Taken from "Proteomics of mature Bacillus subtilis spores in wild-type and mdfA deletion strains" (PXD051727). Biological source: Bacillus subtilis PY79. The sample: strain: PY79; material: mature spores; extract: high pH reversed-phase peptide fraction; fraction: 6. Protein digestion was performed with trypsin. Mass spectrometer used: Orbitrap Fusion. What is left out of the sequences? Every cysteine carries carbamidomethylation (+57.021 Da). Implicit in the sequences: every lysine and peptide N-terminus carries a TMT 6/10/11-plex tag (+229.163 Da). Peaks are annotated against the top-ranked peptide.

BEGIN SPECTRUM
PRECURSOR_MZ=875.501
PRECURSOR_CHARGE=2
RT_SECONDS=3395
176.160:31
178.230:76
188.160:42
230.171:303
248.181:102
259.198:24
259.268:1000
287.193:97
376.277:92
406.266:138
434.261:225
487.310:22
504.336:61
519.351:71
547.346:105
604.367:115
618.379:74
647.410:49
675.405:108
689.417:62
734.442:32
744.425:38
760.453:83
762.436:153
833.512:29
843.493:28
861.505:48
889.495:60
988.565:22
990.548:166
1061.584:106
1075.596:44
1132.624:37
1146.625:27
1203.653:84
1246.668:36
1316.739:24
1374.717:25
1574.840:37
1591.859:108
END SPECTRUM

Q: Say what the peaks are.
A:
y1+ +K	376.277
y2+ +Q	504.336
y3+ +N	618.379
y4+ +A	689.417
y5+ +A	760.453
y6+ +E	889.495
y7+ +V	988.565
y8+ +S	1075.596
y9+ +A	1146.625
y10+ +G	1203.653
y11+ +I	1316.739
b1+ +G	287.193
b2+ +F	434.261
b3+ +I	547.346
b4+ +G	604.367
b5+ +A	675.405
b6+ +S	762.436
b7+ +V	861.505
b8+ +E	990.548
b9+ +A	1061.584
b10+ +A	1132.624
b11+ +N	1246.668
b12+ +Q	1374.717
y2-NH3+	487.310
b6-H2O+	744.425
b7-H2O+	843.493
a1+	259.198
a2+	406.266
a3+	519.351
a5+	647.410
a6+	734.442
a7+	833.512
tag ion	230.171

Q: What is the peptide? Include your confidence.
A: GFIGASVEAANQK, firm, 99%

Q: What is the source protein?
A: CTP synthase (pyrG, P13242), residues 523 to 535.